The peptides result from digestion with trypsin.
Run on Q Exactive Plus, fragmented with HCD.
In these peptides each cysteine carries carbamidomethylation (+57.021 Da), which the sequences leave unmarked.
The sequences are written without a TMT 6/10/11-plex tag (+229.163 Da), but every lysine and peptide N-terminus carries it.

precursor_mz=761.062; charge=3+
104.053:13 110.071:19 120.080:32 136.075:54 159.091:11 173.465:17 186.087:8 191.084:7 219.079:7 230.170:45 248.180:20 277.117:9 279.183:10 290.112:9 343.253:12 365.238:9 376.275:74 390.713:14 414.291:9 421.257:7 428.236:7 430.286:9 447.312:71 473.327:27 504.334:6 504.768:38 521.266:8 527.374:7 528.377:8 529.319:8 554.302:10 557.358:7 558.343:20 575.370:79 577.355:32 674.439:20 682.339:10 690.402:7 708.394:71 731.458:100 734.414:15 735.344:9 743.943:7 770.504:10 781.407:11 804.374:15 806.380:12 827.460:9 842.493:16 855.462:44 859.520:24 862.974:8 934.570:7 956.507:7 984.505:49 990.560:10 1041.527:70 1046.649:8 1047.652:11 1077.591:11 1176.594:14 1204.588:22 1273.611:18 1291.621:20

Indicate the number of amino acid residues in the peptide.
The peptide has 16 residues.

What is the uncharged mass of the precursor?
2280.164 Da, the result of (m/z minus 1.00728) times 3.

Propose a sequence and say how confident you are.
SLFMFEGYSMQGVQAK
Estimated probability: 0.99

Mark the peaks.
376.275 = y1; 447.312 = y2; 575.370 = y3; 674.439 = y4; 731.458 = y5; 859.520 = y6; 990.560 = y7; 1077.591 = y8; 430.286 = b2; 577.355 = b3; 708.394 = b4; 855.462 = b5; 984.505 = b6; 1041.527 = b7; 1204.588 = b8; 1291.621 = b9; 557.358 = y3-H2O; 558.343 = y3-NH3; 842.493 = y6-NH3; 1273.611 = b9-H2O; 956.507 = a6; 1176.594 = a8; 186.087 = internal QG; 191.084 = internal SM-CO; 219.079 = internal SM; 277.117 = internal FE; 104.053 = M immonium; 120.080 = F immonium; 136.075 = Y immonium; 230.170 = whole tag

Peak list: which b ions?
b2, b3, b4, b5, b6, b7, b8 and b9.

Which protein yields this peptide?
Putative FAD binding protein (CTHT_0046740, G0S9Q6, Chaetomium thermophilum), residues 399 to 414.

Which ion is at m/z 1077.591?
That's y8 at m/z 1077.591, in other words the last 8 residues (SMQGVQAK), charge 1+.